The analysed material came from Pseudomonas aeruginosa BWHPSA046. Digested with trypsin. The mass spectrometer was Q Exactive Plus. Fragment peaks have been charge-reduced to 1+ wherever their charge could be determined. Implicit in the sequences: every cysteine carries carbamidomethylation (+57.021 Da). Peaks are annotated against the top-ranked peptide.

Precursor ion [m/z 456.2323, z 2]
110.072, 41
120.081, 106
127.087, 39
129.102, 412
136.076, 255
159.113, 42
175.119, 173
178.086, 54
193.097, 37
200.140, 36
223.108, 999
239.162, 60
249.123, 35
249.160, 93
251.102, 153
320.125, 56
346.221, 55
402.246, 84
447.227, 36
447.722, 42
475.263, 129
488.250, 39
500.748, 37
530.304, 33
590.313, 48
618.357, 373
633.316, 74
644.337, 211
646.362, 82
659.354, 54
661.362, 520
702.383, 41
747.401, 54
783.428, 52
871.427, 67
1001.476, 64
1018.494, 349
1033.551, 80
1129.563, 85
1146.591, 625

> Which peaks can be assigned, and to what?
imm Y (136.076), y1 (175.119), a2 (223.108), b2 (251.102), b3-H2O (320.125), y2 (346.221), precursor-H2O++ (447.227), precursor-NH3++ (447.722), y3 (475.263), y5-NH3 (644.337), y5 (661.362)

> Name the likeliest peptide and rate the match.
SYSVEK(carb)R
Chance of being right: 0.90

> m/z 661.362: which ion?
The signal at m/z 661.362 corresponds to y5, namely the last 5 residues (SVEKR), charge 1+.

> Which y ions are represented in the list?
y1, y2, y3 and y5.